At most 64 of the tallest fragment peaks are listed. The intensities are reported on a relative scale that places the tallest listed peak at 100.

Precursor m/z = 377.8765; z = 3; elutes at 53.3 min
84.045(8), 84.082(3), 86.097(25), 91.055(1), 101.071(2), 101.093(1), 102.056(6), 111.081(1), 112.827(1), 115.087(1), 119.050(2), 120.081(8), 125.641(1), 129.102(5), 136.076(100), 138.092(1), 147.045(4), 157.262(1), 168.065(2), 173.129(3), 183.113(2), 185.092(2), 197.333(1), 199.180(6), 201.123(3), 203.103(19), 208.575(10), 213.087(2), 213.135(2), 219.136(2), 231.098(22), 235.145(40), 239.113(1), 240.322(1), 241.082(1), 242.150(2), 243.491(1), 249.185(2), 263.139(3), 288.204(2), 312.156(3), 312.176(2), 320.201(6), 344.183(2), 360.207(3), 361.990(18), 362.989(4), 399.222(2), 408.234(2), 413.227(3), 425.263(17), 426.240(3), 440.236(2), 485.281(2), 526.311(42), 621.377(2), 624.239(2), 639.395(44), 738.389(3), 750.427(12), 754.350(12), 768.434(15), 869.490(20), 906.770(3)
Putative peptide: YVTELTHRI [99%]
Molecular formula: C51H82N14O15
Error: -0.7 ppm
Intensity explained: 76%
Cleavages seen: 6 of 8
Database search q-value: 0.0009
Stretches of unproven order: Y1-V2, R8-I9
Assigned peaks: 84.045 [imm E-H2O], 86.097 [imm L/I], 102.056 [imm E], 136.076 [imm Y], 173.129 [int. VT-CO], 183.113 [int. VT-H2O], 201.123 [int. VT], 203.103 [int. TE-CO], 213.087 [int. TE-H2O], 213.135 [y3++], 231.098 [int. TE], 235.145 [a2+], 239.113 [int. TH], 263.139 [b2+], 288.204 [y2+], 320.201 [y5++], 344.183 [int. TEL], 408.234 [y3-NH3+], 425.263 [y3+], 426.240 [y7-H2O++], 526.311 [y4+], 639.395 [y5+], 750.427 [y6-H2O+], 768.434 [y6+], 869.490 [y7+]

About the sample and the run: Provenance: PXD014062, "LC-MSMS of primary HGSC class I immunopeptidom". Species of origin: Homo sapiens. Sample conditions: material: ovarian tumor tissue; clinical group: high-grade serous ovarian carcinoma; extract: MHC class I immunoprecipitated peptides (W6/32). Digestion: none; peptides measured without protease treatment. The mass spectrometer was Q Exactive HF.